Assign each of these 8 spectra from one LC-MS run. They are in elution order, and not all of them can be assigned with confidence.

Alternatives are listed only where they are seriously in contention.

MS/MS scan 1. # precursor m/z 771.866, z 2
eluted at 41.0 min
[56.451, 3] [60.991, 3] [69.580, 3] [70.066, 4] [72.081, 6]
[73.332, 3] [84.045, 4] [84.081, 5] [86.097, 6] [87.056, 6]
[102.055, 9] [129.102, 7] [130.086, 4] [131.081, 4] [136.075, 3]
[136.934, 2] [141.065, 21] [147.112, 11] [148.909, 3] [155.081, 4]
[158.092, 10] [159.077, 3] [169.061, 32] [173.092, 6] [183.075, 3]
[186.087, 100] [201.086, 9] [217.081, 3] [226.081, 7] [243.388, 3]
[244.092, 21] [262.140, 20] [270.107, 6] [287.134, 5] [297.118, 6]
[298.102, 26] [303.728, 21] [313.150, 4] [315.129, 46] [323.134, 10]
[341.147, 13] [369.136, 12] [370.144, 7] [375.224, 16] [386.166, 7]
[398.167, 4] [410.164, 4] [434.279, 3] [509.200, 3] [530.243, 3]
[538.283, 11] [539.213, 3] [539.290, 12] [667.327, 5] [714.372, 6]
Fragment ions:
y1 +K	147.112
y2 +D	262.140
y3 +L	375.224
y4 +Y	538.283
y5 +E	667.327
b2 +AN	186.087
b3 +E	315.129
b4 +A	386.166
y1-H2O	129.102
y1-NH3	130.086
b2-NH3	169.061
b3-H2O	297.118
b3-NH3	298.102
b4-NH3	369.136
a2	158.092
a3	287.134
internal GT-CO	131.081
internal GT-H2O	141.065
internal GT	159.077
internal EA-CO	173.092
internal EA-H2O	183.075
internal EA	201.086
internal SE	217.081
internal NE-H2O	226.081
internal NE	244.092
imm. E-H2O	84.045
imm. K-NH3	84.081
imm. L/I	86.097
imm. N	87.056
imm. E	102.055
imm. Y	136.075
y4 M+1	539.290
Likeliest peptide: ANEAGTSEIEYLDK isolated at M+3
Estimated confidence: 99%
Calculated mass: 1538.7100 Da; Backbone bonds with an ion: 8 of 13; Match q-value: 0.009; Protein match: Methionine--tRNA ligase (metG, A0A3F3HG39); Organism: Fructobacillus tropaeoli; Measured neutral mass: 1541.717 Da (M+3 peak)

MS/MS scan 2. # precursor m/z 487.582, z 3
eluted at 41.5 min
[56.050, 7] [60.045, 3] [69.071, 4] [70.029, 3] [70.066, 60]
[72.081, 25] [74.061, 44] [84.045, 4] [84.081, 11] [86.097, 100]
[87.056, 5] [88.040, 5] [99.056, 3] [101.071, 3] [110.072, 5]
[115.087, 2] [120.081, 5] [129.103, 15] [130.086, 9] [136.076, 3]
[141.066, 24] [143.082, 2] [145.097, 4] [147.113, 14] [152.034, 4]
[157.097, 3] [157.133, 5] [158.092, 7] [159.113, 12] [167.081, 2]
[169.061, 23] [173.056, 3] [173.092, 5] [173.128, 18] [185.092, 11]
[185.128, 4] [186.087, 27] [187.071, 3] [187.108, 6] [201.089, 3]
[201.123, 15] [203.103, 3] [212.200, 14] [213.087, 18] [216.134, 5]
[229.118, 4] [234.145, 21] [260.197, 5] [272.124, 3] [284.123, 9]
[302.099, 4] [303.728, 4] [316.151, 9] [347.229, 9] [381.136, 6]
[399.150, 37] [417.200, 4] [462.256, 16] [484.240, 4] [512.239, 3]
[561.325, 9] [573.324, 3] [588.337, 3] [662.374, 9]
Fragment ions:
y1 +K	147.113
y1 2+	74.061
y2 +S	234.145
y3 +I	347.229
y4 +D	462.256
y5 +V	561.325
y6 +T	662.374
b2 +AN	186.087
y1-H2O	129.103
y1-NH3	130.086
y2-H2O	216.134
b2-NH3	169.061
b4-NH3	381.136
a2	158.092
internal TV-CO	173.128
internal PD-CO	185.092
internal DA	187.071
internal TV	201.123
internal TT	203.103
internal PD	213.087
internal DL	229.118
internal PDA	284.123
internal DAD	302.099
internal TVD	316.151
internal PDAD	399.150
internal TTVD	417.200
internal PDADL	512.239
imm. S	60.045
imm. P	70.066
imm. V	72.081
imm. K-NH3	84.081
imm. L/I	86.097
imm. N	87.056
imm. D	88.040
Likeliest peptide: ANPDADLTTVDISK isolated at M+1
Estimated confidence: 99%
Calculated mass: 1458.7202 Da; Backbone bonds with an ion: 7 of 13; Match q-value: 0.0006; Protein match: Amino acid ABC transporter substrate-binding protein (FTRO_0041350, A0A3F3H1B6); Organism: Fructobacillus tropaeoli; Measured neutral mass: 1459.724 Da (M+1 peak)

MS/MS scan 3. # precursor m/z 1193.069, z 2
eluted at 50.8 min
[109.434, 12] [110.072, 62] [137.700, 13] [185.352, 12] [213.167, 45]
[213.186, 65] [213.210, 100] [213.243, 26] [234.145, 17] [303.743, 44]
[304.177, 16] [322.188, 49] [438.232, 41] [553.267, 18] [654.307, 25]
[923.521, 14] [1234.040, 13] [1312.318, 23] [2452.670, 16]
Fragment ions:
y2 +SK	234.145
y4 +GF	438.232
y5 +N[Deamidated]	553.267
y6 +T	654.307
b3 +ALH	322.188
b3-H2O	304.177
imm. H	110.072
Likeliest peptide: ALHGTTTANFSNMVEGVTN[Deamidated]GFSK isolated at M+1
Estimated confidence: 60%
Measured neutral mass: 2384.123 Da (M+1 peak)

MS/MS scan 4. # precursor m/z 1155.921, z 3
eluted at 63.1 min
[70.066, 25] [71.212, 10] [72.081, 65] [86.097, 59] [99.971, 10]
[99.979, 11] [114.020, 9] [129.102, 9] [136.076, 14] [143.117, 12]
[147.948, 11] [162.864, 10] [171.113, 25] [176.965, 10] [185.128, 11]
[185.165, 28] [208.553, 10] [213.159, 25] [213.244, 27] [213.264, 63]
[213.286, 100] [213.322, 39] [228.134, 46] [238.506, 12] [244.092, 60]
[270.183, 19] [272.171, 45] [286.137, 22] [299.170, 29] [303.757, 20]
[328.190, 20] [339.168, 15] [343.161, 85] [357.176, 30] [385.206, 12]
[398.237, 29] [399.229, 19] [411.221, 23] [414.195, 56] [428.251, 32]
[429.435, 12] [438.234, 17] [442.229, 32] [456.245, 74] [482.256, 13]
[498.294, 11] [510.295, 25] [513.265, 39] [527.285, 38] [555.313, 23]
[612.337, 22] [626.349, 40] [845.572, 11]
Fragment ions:
y2 +PR	272.171
b2 +VL	213.159
b4 +DG	385.206
b5 +A	456.245
b6 +V	555.313
b7 +A	626.349
b5-H2O	438.234
a2	185.165
a5	428.251
internal GAV	228.134
internal DGA	244.092
internal VAV	270.183
internal LDG	286.137
internal GAVA	299.170
internal DGAV	343.161
internal LDGA	357.176
imm. P	70.066
imm. V	72.081
imm. L/I	86.097
imm. Y	136.076
Likeliest peptide: VLDGAVAVLDGAAGVEPQTETVWHQATTYNVPR isolated at M+1
Estimated confidence: 60%
Measured neutral mass: 3464.741 Da (M+1 peak)

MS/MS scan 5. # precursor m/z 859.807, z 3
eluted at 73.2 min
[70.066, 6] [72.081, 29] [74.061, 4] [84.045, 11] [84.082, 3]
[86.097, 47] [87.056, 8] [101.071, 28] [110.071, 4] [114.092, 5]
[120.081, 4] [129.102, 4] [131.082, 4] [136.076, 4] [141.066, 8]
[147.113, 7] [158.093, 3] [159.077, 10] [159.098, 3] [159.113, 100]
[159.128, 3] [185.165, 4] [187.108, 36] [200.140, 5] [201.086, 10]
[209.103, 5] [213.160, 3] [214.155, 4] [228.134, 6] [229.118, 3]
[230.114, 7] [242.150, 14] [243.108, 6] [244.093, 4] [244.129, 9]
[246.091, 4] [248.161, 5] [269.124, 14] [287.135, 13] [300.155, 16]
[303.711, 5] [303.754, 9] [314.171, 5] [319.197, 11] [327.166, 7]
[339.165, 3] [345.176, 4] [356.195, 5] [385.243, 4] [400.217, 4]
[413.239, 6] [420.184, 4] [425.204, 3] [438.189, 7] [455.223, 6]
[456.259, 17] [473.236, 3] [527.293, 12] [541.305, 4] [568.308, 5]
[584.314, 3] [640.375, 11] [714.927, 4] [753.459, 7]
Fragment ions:
y1 +K	147.113
y1 2+	74.061
y2 +T	248.161
y3 +A	319.197
y4 +H	456.259
y5 +A	527.293
y6 +L	640.375
y7 +I	753.459
b2 +SV	187.108
b3 +G	244.129
b4 +T	345.176
b5 +Q	473.236
y1-H2O	129.102
b4-H2O	327.166
b5-H2O	455.223
b6-H2O	568.308
a2	159.113
internal GT-CO	131.082
internal GT-H2O	141.066
internal GT	159.077
internal VL-CO	185.165
internal NL-CO	200.140
internal AE	201.086
internal AH	209.103
internal VL	213.160
internal QL-CO	214.155
internal NL	228.134
internal EV	229.118
internal TQ	230.114
internal QL	242.150
internal QN	243.108
internal DQ	244.093
internal GTQ-H2O	269.124
internal GTQ	287.135
internal AEV	300.155
internal LAE	314.171
internal LQN	356.195
internal GTQL	400.217
internal LAEV	413.239
imm. V	72.081
imm. E-H2O	84.045
imm. K-NH3	84.082
imm. L/I	86.097
imm. N	87.056
imm. Q	101.071
imm. H	110.071
Likeliest peptide: SVGTQLAEVLQNLDQQVILAHATK isolated at M+1
Estimated confidence: 90%
Calculated mass: 2575.3970 Da; Backbone bonds with an ion: 11 of 23; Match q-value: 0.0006; Protein match: Glycerol-3-phosphate dehydrogenase [NAD(P)+] (gpsA, A0ABM9MQ14); Organism: Fructobacillus tropaeoli; Measured neutral mass: 2576.399 Da (M+1 peak)

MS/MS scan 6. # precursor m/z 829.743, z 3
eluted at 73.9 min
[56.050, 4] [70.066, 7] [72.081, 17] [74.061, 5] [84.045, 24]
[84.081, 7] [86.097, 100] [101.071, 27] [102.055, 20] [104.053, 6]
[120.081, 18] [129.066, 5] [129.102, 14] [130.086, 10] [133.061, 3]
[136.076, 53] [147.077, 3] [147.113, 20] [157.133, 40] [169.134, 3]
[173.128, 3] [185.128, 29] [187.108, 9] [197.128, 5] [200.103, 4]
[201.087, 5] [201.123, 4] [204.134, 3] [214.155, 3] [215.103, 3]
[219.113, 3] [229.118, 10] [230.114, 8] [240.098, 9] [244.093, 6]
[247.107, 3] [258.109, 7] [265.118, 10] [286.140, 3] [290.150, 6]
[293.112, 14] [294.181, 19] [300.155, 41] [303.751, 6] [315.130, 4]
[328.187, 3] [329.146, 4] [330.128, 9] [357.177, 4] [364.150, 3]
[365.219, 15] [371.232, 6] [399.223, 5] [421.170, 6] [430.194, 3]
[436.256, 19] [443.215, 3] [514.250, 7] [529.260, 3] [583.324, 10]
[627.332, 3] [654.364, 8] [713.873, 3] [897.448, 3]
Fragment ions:
y1 +K	147.113
y1 2+	74.061
y2 +F	294.181
y3 +A	365.219
y4 +A	436.256
y5 +F	583.324
y6 +A	654.364
y8 +DQ	897.448
b2 +AL	185.128
b3 +D	300.155
b4 +V	399.223
b5 +D	514.250
b6 +L	627.332
y1-H2O	129.102
y1-NH3	130.086
a2	157.133
a4	371.232
internal DV-CO	187.108
internal QA	200.103
internal AE	201.087
internal LD-CO	201.123
internal DV	215.103
internal AF	219.113
internal LD	229.118
internal TQ	230.114
internal EQ-H2O	240.098
internal DQ	244.093
internal EQ	258.109
internal EY-CO	265.118
internal AFA	290.150
internal EY	293.112
internal DQA	315.130
internal LDV	328.187
internal QAE	329.146
internal DVD	330.128
internal QID	357.177
internal AEY	364.150
internal YEQ	421.170
internal TQAE	430.194
internal LDVD	443.215
imm. V	72.081
imm. E-H2O	84.045
imm. K-NH3	84.081
imm. L/I	86.097
imm. Q	101.071
imm. E	102.055
imm. F	120.081
imm. Y	136.076
Likeliest peptide: ALDVDLTQAEYEQIDQAFAAFK isolated at M+1
Estimated confidence: 98%
Calculated mass: 2485.2013 Da; Backbone bonds with an ion: 12 of 21; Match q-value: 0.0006; Measured neutral mass: 2486.207 Da (M+1 peak)

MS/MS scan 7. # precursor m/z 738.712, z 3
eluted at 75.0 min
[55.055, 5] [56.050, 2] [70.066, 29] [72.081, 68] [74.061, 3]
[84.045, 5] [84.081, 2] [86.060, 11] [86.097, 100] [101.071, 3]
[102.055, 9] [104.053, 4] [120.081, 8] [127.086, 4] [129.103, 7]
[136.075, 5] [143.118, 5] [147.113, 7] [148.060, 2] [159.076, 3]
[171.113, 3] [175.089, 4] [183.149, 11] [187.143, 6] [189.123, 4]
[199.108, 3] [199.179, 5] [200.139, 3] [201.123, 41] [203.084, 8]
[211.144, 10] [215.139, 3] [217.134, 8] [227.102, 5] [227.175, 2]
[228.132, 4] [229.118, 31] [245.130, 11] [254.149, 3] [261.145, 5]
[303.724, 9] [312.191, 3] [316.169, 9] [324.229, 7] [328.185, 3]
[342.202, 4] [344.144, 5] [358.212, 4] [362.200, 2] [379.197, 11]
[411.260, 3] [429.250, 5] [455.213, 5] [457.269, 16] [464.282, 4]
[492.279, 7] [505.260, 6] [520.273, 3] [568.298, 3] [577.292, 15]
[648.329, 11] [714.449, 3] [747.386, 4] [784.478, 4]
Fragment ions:
y1 +K	147.113
y1 2+	74.061
y4 +GSA	362.200
y6 +GT	520.273
y7 +G	577.292
y8 +A	648.329
b2 +DI	229.118
b3 +L	342.202
y1-H2O	129.103
y2-H2O	200.139
a2	201.123
internal VA-CO	143.118
internal GT	159.076
internal VA	171.113
internal PE-CO	199.108
internal IL-CO	199.179
internal PE	227.102
internal IL	227.175
internal VAG	228.132
internal DLV	328.185
internal LDD	344.144
internal DPEI	455.213
internal PEIDL	568.298
imm. P	70.066
imm. V	72.081
imm. E-H2O	84.045
imm. K-NH3	84.081
imm. L/I	86.097
imm. E	102.055
Likeliest peptide: DILDDPEIDLVVEVAGGTGSAK isolated at M+1
Estimated confidence: 85%
Calculated mass: 2212.1111 Da; Backbone bonds with an ion: 7 of 21; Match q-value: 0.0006; Measured neutral mass: 2213.114 Da (M+1 peak)

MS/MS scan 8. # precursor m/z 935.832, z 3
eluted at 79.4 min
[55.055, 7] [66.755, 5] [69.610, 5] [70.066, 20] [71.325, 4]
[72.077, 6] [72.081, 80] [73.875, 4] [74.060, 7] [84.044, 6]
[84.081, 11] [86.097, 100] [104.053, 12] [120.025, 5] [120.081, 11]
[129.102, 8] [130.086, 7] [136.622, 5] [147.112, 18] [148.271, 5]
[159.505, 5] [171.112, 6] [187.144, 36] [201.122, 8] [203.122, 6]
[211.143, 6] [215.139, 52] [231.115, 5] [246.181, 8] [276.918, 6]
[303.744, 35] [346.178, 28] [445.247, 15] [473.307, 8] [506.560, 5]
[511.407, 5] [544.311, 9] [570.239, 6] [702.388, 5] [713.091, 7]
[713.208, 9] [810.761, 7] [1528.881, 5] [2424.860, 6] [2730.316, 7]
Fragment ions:
y1 +K	147.112
y1 2+	74.060
y2 +V	246.181
y4 +NL	473.307
b2 +TI	215.139
b3 +M	346.178
b4 +V	445.247
b5 +V	544.311
y1-H2O	129.102
y1-NH3	130.086
a2	187.144
internal VA	171.112
internal VT	201.122
internal MV-CO	203.122
internal MV	231.115
internal PDEDL	570.239
imm. P	70.066
imm. V	72.081
imm. E-H2O	84.044
imm. K-NH3	84.081
imm. L/I	86.097
imm. M	104.053
imm. F	120.081
Likeliest peptide: TIMVVTPDEDLVAVVTTGDFEVNLVK isolated at M+1
Estimated confidence: 85%
Calculated mass: 2803.4565 Da; Backbone bonds with an ion: 7 of 25; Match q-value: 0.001; Protein match: Proline--tRNA ligase (proS, A0ABM9MRV8); Organism: Fructobacillus tropaeoli; Measured neutral mass: 2804.474 Da (M+1 peak)

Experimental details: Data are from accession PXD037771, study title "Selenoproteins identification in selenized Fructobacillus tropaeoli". The sample comes from Fructobacillus tropaeoli. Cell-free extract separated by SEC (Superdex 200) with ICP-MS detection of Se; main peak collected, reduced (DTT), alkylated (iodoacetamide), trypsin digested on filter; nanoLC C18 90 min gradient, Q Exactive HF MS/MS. Digest: trypsin. Instrument: Q Exactive HF, HCD.